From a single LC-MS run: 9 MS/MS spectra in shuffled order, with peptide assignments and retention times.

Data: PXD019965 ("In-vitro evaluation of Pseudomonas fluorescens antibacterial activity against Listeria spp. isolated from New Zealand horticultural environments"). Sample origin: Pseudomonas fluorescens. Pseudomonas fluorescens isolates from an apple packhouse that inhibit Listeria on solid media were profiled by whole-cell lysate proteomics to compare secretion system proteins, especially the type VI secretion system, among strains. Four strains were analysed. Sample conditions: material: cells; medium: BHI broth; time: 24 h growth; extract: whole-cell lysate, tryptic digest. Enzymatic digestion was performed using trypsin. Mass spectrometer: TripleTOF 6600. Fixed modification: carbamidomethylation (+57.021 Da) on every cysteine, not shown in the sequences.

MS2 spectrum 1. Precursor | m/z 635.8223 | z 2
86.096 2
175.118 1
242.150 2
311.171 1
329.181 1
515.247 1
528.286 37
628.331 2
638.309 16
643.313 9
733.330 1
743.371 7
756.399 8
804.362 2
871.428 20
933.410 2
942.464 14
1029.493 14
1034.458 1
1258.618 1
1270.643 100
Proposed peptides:
1) AGLSADLDPGAQR [0.99]
Ion assignments: 175.118 y1 | 528.286 y5 | 643.313 y6 | 756.399 y7 | 871.428 y8 | 942.464 y9 | 1029.493 y10 | 242.150 b3 | 329.181 b4 | 515.247 b6 | 628.331 b7 | 311.171 b4-H2O | 1270.643 prec | 86.096 imm(L/I)
Retention time: 53.5 min

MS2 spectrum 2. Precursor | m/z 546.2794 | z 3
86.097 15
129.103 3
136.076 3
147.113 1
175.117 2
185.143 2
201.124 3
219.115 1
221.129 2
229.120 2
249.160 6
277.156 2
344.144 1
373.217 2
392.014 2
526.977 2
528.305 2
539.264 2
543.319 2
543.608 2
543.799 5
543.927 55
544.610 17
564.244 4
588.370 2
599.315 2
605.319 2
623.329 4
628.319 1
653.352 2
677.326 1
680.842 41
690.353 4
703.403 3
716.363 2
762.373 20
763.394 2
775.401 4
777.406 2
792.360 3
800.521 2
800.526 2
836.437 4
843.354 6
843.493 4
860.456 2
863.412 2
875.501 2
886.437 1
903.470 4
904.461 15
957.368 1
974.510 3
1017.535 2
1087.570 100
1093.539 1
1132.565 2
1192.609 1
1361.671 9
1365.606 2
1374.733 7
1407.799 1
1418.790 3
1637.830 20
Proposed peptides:
1) LYDLDIESGAREQK [0.99]
Ion assignments: 147.113 y1 | 775.401 y7 | 904.461 y8 | 1017.535 y9 | 1132.565 y10 | 623.329 y11 2+ | 680.842 y12 2+ | 762.373 y13 2+ | 277.156 b2 | 129.103 y1-H2O | 886.437 y8-H2O | 249.160 a2 | 344.144 DLD internal | 86.097 imm(L/I) | 136.076 imm(Y)
Retention time: 58.7 min

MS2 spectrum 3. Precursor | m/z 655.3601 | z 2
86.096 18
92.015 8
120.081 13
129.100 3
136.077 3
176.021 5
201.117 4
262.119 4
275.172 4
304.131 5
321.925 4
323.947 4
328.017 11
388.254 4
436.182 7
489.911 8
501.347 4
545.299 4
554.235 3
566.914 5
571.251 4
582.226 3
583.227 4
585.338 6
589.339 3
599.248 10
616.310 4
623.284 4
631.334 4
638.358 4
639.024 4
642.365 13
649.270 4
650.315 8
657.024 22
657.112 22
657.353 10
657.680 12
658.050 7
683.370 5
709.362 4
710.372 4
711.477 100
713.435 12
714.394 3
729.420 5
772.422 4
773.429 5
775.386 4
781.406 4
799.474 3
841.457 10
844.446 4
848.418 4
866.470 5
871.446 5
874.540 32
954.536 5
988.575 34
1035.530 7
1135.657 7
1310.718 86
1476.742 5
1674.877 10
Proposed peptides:
1) SSFNYPLLIGAK [0.99]
Ion assignments: 275.172 y3 | 388.254 y4 | 501.347 y5 | 711.477 y7 | 874.540 y8 | 988.575 y9 | 1135.657 y10 | 436.182 b4 | 599.248 b5 | 1035.530 b9 | 304.131 b3-H2O | 582.226 b5-NH3 | 571.251 a5 | 86.096 imm(L/I) | 120.081 imm(F) | 136.077 imm(Y)
Retention time: 81.6 min

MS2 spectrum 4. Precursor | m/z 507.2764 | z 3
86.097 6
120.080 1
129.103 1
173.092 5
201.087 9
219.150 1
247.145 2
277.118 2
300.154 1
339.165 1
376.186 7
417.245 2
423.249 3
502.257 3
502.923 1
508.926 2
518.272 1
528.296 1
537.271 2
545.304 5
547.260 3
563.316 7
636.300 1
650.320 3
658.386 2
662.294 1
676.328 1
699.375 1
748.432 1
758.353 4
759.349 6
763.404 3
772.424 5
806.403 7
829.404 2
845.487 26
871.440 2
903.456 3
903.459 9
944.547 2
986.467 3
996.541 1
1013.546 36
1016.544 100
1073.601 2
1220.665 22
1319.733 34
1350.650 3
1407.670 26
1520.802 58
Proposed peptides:
1) AEVFEVPGKPGVYK [0.99]
Ion assignments: 563.316 y5 | 748.432 y7 | 845.487 y8 | 423.249 y8 2+ | 944.547 y9 | 1073.601 y10 | 1220.665 y11 | 1319.733 y12 | 201.087 b2 | 300.154 b3 | 829.404 b8 | 129.103 y1-H2O | 528.296 y10-H2O 2+ | 173.092 a2 | 376.186 EVF internal | 120.080 imm(F)
Retention time: 59.7 min

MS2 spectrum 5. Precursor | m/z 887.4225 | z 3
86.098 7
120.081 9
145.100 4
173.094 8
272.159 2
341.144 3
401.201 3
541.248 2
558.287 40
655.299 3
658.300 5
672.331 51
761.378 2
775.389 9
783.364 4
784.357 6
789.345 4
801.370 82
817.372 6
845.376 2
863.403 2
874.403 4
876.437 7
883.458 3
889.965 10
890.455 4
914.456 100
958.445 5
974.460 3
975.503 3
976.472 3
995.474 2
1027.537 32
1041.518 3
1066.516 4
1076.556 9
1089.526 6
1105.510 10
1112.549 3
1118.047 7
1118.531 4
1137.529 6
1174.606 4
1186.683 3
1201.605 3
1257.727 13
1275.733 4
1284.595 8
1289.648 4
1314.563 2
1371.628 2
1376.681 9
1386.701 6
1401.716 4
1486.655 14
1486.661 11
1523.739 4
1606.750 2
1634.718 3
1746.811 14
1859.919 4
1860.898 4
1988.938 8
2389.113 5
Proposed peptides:
1) TAVEQEMGKYFSDFLLENPNEAK [0.99]
Ion assignments: 558.287 y5 | 672.331 y6 | 801.370 y7 | 914.456 y8 | 1027.537 y9 | 1174.606 y10 | 1289.648 y11 | 1376.681 y12 | 1523.739 y13 | 1066.516 y18 2+ | 2389.113 y20 | 173.094 b2 | 272.159 b3 | 401.201 b4 | 658.300 b6 | 789.345 b7 | 974.460 b9 | 1137.529 b10 | 1284.595 b11 | 1371.628 b12 | 1486.655 b13 | 817.372 b14 2+ | 1746.811 b15 | 1859.919 b16 | 1988.938 b17 | 655.299 y6-NH3 | 783.364 y7-H2O | 784.357 y7-NH3 | 341.144 ENP internal | 86.098 imm(L/I) | 120.081 imm(F)
Retention time: 98.5 min

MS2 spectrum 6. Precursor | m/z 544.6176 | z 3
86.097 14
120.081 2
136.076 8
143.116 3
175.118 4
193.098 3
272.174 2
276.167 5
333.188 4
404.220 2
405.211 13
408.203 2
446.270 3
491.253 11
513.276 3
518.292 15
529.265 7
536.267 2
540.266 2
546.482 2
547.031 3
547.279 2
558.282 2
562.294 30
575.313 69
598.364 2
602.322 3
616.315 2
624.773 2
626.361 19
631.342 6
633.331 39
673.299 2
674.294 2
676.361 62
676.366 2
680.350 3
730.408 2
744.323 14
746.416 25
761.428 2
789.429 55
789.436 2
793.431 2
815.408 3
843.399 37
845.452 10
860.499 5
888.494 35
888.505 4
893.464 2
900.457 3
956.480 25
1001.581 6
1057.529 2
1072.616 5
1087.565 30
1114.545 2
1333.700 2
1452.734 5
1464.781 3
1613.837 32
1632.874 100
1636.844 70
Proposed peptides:
1) GYSLHDAVLTGIETR [0.99]
Ion assignments: 175.118 y1 | 276.167 y2 | 405.211 y3 | 518.292 y4 | 575.313 y5 | 676.361 y6 | 789.436 y7 | 888.505 y8 | 673.299 b6 | 744.323 b7 | 843.399 b8 | 956.480 b9 | 1057.529 b10 | 529.265 b10 2+ | 1114.545 b11 | 558.282 y5-NH3 | 540.266 b5-H2O | 193.098 a2 | 815.408 a8 | 86.097 imm(L/I) | 136.076 imm(Y)
Likely interfering peptide: RLENLYVLAASQTR (3+, m/z 545.30): 491.253 y4 | 513.276 b4 | 562.294 y5 | 626.361 b5 | 633.331 y6 | 746.416 y7 | 888.494 b7 | 1001.581 b8 | 1072.616 b9
Retention time: 71.0 min

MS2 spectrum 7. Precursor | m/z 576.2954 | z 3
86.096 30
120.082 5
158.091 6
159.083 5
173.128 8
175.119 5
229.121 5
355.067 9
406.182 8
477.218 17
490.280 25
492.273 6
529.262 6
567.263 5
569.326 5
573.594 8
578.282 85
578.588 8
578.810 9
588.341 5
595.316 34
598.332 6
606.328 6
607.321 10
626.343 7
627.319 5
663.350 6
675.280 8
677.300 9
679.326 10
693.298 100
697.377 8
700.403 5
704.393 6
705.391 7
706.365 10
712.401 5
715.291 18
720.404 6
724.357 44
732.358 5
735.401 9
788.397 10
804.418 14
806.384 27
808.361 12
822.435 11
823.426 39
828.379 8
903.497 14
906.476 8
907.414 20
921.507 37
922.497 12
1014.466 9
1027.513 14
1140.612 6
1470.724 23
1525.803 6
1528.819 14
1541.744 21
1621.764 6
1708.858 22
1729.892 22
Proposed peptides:
1) (pyro)-QLPDKAVSVLDTACAR [0.99]
Ion assignments: 175.119 y1 | 406.182 y3 | 477.218 y4 | 578.282 y5 | 693.298 y6 | 806.384 y7 | 735.401 b7 | 822.435 b8 | 921.507 b9 | 158.091 y1-NH3 | 675.280 y6-H2O | 804.418 b8-H2O | 903.497 b9-H2O | 732.358 b14-H2O 2+ | 86.096 imm(L/I)
Retention time: 78.3 min

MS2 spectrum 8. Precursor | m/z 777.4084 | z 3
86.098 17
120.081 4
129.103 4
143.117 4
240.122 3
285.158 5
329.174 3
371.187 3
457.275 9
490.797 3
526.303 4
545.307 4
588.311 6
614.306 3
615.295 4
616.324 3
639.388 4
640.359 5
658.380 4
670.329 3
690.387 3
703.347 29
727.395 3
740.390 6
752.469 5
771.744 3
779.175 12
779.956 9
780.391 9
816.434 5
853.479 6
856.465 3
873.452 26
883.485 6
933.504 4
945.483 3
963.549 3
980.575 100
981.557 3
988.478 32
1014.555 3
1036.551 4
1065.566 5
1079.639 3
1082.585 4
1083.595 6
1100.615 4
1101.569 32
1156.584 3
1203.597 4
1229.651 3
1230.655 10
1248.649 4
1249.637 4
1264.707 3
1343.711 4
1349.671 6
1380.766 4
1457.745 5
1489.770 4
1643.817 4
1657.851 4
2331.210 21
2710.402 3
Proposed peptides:
1) GKGISPEALQTFIDGLDMPAAAK [0.99]
Ion assignments: 457.275 y5 | 588.311 y6 | 703.347 y7 | 816.434 y8 | 873.452 y9 | 988.478 y10 | 1101.569 y11 | 1248.649 y12 | 1349.671 y13 | 740.390 b8 | 853.479 b9 | 1082.585 b11 | 1229.651 b12 | 1457.745 b14 | 129.103 y1-H2O | 1643.817 y16-H2O | 1065.566 b11-NH3 | 771.744 prec-NH3 3+ | 86.098 imm(L/I) | 120.081 imm(F)
Retention time: 101.7 min

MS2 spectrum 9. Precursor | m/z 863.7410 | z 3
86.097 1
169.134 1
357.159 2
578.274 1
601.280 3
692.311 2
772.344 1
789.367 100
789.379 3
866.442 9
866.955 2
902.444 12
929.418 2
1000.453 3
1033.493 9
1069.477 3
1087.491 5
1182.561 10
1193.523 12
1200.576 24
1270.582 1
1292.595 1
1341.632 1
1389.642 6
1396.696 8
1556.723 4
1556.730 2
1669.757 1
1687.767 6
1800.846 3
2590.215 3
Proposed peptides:
1) IMDYPTHAASLPVCMIPNCAATR [0.99]
Ion assignments: 578.274 y5 | 692.311 y6 | 789.367 y7 | 902.444 y8 | 1033.493 y9 | 1193.523 y10 | 1292.595 y11 | 1389.642 y12 | 929.418 b8 | 1000.453 b9 | 1087.491 b10 | 1200.576 b11 | 1396.696 b13 | 1556.723 b14 | 1687.767 b15 | 1800.846 b16 | 772.344 y7-NH3 | 1069.477 b10-H2O | 1182.561 b11-H2O | 1669.757 b15-H2O | 357.159 PVC internal | 601.280 PVCMI internal | 86.097 imm(L/I)
Retention time: 80.3 min